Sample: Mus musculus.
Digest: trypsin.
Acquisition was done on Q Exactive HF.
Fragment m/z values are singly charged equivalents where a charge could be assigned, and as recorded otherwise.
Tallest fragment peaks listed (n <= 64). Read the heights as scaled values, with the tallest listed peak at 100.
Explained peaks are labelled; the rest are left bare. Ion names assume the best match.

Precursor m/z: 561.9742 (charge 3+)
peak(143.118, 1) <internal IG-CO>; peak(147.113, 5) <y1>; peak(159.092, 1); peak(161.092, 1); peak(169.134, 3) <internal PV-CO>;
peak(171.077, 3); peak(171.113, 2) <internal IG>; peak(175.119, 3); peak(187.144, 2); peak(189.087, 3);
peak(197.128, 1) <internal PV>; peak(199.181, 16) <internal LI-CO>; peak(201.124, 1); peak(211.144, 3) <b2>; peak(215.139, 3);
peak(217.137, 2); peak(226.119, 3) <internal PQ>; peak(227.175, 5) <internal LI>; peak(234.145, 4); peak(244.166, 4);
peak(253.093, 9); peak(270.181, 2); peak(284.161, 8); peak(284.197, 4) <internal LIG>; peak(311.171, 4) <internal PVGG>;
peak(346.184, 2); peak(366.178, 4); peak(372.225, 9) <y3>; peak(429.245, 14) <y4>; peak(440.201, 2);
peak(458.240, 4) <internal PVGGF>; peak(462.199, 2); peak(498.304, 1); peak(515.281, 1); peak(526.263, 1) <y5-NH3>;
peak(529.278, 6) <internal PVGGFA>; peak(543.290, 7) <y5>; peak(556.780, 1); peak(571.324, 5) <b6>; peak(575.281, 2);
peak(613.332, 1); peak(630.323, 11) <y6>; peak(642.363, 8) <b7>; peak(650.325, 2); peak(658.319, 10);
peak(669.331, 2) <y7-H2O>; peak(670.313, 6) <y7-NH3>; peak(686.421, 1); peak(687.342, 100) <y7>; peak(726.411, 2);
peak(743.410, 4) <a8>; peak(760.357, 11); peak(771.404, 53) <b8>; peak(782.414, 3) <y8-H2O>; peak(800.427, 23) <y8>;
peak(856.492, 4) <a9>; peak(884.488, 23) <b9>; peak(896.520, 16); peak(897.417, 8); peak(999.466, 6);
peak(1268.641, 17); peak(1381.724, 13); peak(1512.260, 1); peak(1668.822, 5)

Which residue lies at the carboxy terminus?
Lysine [K].

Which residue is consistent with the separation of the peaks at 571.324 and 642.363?
The peaks are 71.039 apart, matching alanine (A) with residue mass 71.037.

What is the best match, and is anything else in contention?
LPVGGFAELIGSNGPQK
Match confidence: 99%
Next best: none

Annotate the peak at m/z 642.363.
Peak m/z 642.363 -> b7: the first 7 residues (LPVGGFA), charge 1+.

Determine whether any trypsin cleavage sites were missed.
Missed sites: 0.

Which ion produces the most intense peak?
The signal at m/z 687.342 is annotated y7: the last 7 residues (GSNGPQK), charge 1+.

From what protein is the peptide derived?
NEDD4-like E3 ubiquitin-protein ligase WWP2 (Wwp2, Q9DBH0), residues 804 to 820.